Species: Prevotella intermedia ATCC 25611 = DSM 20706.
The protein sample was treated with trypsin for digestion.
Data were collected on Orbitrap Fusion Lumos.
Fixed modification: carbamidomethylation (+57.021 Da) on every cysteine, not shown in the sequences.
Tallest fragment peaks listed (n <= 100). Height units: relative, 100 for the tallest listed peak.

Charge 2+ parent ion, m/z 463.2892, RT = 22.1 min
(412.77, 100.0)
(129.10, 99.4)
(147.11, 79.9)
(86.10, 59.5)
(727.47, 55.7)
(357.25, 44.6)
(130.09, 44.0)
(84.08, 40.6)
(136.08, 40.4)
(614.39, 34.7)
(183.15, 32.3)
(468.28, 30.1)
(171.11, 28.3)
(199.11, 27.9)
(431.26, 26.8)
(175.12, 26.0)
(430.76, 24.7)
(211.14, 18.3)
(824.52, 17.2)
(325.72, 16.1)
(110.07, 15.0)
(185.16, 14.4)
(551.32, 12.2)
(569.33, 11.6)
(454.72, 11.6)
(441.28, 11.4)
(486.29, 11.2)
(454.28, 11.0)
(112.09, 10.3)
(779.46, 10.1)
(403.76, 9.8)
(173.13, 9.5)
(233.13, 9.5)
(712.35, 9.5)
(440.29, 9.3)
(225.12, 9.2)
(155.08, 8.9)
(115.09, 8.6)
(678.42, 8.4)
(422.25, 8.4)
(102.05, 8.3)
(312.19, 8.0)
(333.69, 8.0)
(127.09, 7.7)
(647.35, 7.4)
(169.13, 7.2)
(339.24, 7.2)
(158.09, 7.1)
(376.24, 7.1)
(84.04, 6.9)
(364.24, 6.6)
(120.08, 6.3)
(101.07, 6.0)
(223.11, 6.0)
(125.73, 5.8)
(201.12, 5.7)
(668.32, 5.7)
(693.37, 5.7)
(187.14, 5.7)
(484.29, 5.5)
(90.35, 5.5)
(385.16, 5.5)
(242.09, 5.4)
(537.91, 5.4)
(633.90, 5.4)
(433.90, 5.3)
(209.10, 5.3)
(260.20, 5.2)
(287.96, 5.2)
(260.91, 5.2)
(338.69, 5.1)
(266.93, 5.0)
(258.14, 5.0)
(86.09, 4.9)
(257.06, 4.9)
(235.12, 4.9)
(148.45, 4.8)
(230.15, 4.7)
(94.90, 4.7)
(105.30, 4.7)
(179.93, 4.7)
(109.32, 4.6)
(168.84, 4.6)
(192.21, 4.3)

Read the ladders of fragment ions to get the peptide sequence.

The precursor ion (m/z 463.2892, charge 2+) has a neutral mass of 924.564 Da.

y series read C-terminus first; origin at water plus a proton (19.018):
y1 147.11: +128.09 = K
y2 260.20: +113.09 = L/I
y3 357.25: +97.05 = P
y4 486.29: +129.04 = E
y5 614.39: +128.10 = K
y6 727.47: +113.08 = L/I
y7 824.52: +97.05 = P
The last y ion falls 101.05 short of MH+, which corresponds to T

We read the b series from the N-terminus, starting from a proton (1.007):
b2 199.11: +198.10 = maybe P + T; order not shown
b3 312.19: +113.08 = L/I
b4 440.29: +128.10 = K
b5 569.33: +129.04 = E
b7 779.46: +210.13 = maybe L/I + P; order not shown
Interval from the last b ion to the full peptide (MH+ less H2O): 128.10 = K

Matched peptide: TPLKEPIK. Calculated mass: 924.564 Da. The masses do not tell L from I, so that choice is not read from the ladders.

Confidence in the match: very high
Assigned peaks: 412.77: y7²⁺ | 129.10: y1-H2O | 147.11: y1 | 86.10: imm(L/I) | 727.47: y6 | 357.25: y3 | 130.09: y1-NH3 | 84.08: imm(K-NH3) | 614.39: y5 | 183.15: int PL-CO | 468.28: y4-H2O | 171.11: a2 | 199.11: b2 | 211.14: int PL | 824.52: y7 | 551.32: b5-H2O | 569.33: b5 | 486.29: y4 | 454.28: parent-H2O²⁺ | 779.46: b7 | 403.76: y7-H2O²⁺ | 440.29: b4 | 678.42: int PLKEPI | 102.05: imm(E) | 312.19: b3 | 333.69: b6²⁺ | 339.24: y3-H2O | 84.04: imm(E-H2O) | 364.24: y6²⁺ | 260.20: y2 | 258.14: int KE | 230.15: int KE-CO